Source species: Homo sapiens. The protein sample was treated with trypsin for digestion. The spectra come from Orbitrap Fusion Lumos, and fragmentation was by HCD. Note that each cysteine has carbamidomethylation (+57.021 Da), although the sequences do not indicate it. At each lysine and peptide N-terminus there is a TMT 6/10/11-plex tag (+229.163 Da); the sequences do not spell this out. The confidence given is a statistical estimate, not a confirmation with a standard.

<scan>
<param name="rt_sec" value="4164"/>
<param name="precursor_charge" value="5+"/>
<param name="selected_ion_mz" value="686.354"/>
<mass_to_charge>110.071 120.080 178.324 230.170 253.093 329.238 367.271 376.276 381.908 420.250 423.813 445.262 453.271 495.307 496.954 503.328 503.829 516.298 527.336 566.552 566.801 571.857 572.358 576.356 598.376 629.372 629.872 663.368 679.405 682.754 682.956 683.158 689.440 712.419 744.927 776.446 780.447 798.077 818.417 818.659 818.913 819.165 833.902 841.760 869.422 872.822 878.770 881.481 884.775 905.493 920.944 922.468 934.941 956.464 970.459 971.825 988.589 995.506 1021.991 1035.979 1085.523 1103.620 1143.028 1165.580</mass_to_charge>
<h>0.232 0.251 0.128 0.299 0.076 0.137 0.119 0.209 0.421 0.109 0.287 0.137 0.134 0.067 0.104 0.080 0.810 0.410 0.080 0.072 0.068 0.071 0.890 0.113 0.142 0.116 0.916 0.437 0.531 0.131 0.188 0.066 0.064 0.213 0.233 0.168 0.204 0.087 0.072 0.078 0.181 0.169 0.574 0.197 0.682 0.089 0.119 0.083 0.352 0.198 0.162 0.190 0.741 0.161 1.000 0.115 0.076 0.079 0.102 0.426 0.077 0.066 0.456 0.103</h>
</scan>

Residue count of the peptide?
A total of 23 residues.

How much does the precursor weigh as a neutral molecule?
The neutral mass is 3426.734 Da, from (m/z − 1.00728) × 5.

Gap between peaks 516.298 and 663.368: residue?
The step is 147.070; phenylalanine (F) has residue mass 147.068 and matches it.

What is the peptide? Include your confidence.
#1 SQAFIEMETREDAMAMVDHCLKK - high

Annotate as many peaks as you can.
- b15^2, 970.459
- y6^2, 629.872
- y5^2, 572.358
- y4^2, 503.829
- b14^2, 934.941
- b13^2, 869.422
- b12^2, 833.902
- y7^2, 679.405
- b18^2, 1143.028
- b4, 663.368
- b16^2, 1035.979
- y5^3, 381.908
- b3, 516.298
- y18^3, 884.775
- cleaved tag, 230.170
- y3^2, 423.813
- immonium F, 120.080
- y8^2, 744.927
- immonium H, 110.071
- y1, 376.276
- y9^2, 780.447
- b6, 905.493
- y17^3, 841.760
- y19^3, 922.468
- precursor-NH3^5, 682.956
- b5, 776.446
- b2, 445.262
- y7^3, 453.271
- precursor-H2O^5, 682.754
- y2^2, 367.271
- y6^3, 420.250
- y8^3, 496.954
- b8, 1165.580
- y16^3, 798.077
- y11^2, 881.481
- b17^2, 1085.523
- internal DH, 253.093
- precursor-NH3^5+i, 683.158

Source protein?
Matrin-3 (MATR3, P43243), residues 533 to 555.